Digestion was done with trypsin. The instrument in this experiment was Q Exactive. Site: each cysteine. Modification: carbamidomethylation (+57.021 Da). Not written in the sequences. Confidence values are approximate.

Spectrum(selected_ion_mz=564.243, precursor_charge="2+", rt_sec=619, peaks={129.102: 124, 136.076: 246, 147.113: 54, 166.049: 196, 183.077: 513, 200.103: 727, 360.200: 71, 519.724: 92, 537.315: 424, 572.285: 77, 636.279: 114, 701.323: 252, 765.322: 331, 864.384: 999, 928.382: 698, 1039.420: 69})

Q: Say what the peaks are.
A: 360.20 [y3 +ANR]; 636.28 [y5 +EM[Oxidation]]; 765.32 [y6 +E]; 928.38 [y7 +Y]; 200.10 [b2 +AQ]; 701.32 [y6-64]; 864.38 [y7-64]; 1039.42 [y8-17]; 519.72 [y8-18(2+)]; 183.08 [b2-17]; 136.08 [Imm-Y]

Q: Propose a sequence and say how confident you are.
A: AQYEEM[Oxidation]ANR (almost certain)

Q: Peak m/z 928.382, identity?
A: Peak m/z 928.382 -> y7: the last 7 residues (YEEMANR), charge 1+.

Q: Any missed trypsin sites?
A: No.

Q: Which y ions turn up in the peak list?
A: y3, y5, y6 and y7.